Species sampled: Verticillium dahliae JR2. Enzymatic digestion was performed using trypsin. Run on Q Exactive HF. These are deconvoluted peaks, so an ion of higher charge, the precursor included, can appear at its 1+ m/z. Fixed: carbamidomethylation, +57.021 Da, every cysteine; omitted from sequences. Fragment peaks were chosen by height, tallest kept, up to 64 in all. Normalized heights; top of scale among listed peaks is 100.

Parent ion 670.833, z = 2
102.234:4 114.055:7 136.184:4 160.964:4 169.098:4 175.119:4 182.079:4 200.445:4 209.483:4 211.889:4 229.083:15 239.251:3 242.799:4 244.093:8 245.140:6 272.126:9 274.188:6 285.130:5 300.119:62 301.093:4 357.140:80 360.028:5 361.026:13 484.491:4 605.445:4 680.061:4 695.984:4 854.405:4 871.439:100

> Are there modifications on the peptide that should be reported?
Yes. Mods: acetylation on the N-terminus.

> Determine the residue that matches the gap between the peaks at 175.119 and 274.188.
The peaks are 99.069 apart, matching valine (V) with residue mass 99.068.

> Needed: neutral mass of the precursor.
1339.651 Da [(m/z − 1.00728) × 2].

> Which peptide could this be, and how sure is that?
1. (ac)-ADAGLPANWEVR	0.99

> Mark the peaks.
114.06 is b1, 169.10 is internal PA, 175.12 is y1, 229.08 is b2, 244.09 is internal DAG, 272.13 is a3, 274.19 is y2, 300.12 is b3, 357.14 is b4, 871.44 is y7